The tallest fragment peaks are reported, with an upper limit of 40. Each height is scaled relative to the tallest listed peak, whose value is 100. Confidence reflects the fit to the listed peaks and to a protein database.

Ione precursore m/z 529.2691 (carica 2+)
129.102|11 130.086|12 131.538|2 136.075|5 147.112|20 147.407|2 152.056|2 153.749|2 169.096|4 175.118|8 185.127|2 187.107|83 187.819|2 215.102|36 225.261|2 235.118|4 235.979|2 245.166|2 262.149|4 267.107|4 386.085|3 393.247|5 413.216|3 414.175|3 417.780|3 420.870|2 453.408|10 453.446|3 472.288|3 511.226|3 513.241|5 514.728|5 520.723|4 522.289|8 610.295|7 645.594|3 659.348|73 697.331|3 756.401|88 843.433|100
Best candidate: DVSPHEFVK
Probability: 99%
PTMs: none | Formula: C48H72N12O15 | Monoisotopic mass: 1056.5240 Da | Error: -0.3 ppm | Bond coverage: 6 of 8 | From protein: Small ribosomal subunit protein eS19x (RPS19C, Q9FNP8) | Taxon: Arabidopsis thaliana
Explained peaks: 129.10 y1-H2O, 130.09 y1-NH3, 147.11 y1, 187.11 a2, 215.10 b2, 235.12 int(PH), 267.11 int(HE), 393.25 y3, 413.22 y7-H2O++, 414.18 int(HEF), 511.23 int(PHEF), 513.24 int(HEFV), 522.29 y4, 610.30 int(PHEFV), 659.35 y5, 756.40 y6, 843.43 y7

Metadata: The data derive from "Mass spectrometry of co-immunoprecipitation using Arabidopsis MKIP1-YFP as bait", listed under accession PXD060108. Taxonomy: Arabidopsis thaliana. Conditions of this sample: strain: Col-0; extract: anti-YFP co-immunoprecipitate. Proteins were digested with trypsin. The spectra were recorded on Q Exactive. Fragment m/z values are singly charged equivalents where a charge could be assigned, and as recorded otherwise.